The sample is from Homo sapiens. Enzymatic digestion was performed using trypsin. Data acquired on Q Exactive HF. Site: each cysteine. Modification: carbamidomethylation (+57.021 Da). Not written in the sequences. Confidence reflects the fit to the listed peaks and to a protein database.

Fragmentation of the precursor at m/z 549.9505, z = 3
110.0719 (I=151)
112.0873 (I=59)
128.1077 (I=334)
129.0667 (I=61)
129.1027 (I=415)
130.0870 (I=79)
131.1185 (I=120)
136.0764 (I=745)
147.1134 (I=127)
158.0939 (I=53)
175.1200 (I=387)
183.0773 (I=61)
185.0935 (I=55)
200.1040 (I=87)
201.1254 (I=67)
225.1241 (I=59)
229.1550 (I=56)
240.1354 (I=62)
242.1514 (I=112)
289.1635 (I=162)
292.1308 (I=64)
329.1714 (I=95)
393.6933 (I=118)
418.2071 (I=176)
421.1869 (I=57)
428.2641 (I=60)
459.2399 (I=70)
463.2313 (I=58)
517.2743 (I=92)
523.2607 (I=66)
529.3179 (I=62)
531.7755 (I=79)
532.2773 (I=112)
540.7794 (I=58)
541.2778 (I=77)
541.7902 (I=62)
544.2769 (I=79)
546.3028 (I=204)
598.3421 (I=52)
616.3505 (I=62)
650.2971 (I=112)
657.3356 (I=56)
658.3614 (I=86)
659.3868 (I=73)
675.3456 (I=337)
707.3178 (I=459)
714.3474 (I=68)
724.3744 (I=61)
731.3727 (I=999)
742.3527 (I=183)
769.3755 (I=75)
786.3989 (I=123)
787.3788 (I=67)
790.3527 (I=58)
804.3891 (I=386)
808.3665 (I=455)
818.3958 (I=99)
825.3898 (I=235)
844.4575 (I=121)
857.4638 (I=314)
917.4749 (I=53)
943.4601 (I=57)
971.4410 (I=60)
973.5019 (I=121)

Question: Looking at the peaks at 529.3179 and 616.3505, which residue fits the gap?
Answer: A difference of 87.0326 is observed; it matches serine (S), residue mass 87.0320.

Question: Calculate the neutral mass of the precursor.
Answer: First m/z − 1.00728, then × 3: 1646.830 Da.

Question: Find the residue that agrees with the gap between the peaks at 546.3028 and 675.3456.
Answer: Difference 129.0428, in line with glutamate (E) (residue mass 129.0426).

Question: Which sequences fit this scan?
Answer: RLASTSDIEEKENR, almost certain, 99%

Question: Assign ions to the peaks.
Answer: 112.0873 imm(R-NH3) | 158.0939 y1-NH3 | 175.1200 y1 | 289.1635 y2 | 329.1714 y5-H2O(2+) | 393.6933 y6-H2O(2+) | 418.2071 y3 | 428.2641 b4 | 459.2399 y7(2+) | 529.3179 b5 | 544.2769 prec-NH3(3+) | 546.3028 y4 | 616.3505 b6 | 657.3356 y5-H2O | 675.3456 y5 | 714.3474 b7-NH3 | 731.3727 b7 | 804.3891 y6 | 844.4575 b8 | 917.4749 y7 | 973.5019 b9

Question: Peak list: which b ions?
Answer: b4, b5, b6, b7, b8 and b9.

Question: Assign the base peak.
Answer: For m/z 731.3727, the assignment is b7: the first 7 residues (RLASTSD), charge 1+.